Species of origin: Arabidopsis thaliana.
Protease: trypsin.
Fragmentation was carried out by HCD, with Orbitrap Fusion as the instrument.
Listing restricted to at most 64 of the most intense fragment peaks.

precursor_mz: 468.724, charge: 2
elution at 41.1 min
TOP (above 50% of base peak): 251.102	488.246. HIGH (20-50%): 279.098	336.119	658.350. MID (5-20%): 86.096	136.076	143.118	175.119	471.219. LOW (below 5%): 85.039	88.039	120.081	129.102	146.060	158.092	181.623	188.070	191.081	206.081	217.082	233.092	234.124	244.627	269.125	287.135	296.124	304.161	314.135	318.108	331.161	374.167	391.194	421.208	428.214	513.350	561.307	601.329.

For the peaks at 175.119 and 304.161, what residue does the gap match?
Gap of 129.042 observed, consistent with residue mass 129.043 for glutamate (E).

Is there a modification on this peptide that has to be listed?
Modifications to report: none.

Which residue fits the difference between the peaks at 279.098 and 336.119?
The difference is 57.021, which corresponds to glycine (G), residue mass 57.021.

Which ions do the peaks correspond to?
175.119 (y1) | 304.161 (y2) | 391.194 (y3) | 488.246 (y4) | 244.627 (y4^2+) | 601.329 (y5) | 658.350 (y6) | 279.098 (b2) | 336.119 (b3) | 158.092 (y1-NH3) | 287.135 (y2-NH3) | 374.167 (y3-NH3) | 471.219 (y4-NH3) | 318.108 (b3-H2O) | 88.039 (a1) | 251.102 (a2) | 217.082 (SE internal) | 296.124 (PSE-H2O internal) | 314.135 (PSE internal) | 86.096 (imm(L/I)) | 136.076 (imm(Y))

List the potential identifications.
DYGIPSER
Conf.: 99%

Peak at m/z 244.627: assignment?
Peak at m/z 244.627, assigned y4^2+: the last 4 residues (PSER), charge 2+.

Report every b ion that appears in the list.
b2 and b3.

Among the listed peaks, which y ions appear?
y1, y2, y3, y4, y5 and y6.

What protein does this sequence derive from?
Protease Do-like 2, chloroplastic (DEGP2, O82261), residues 560 to 567 (other genes whose proteins hold it: 1).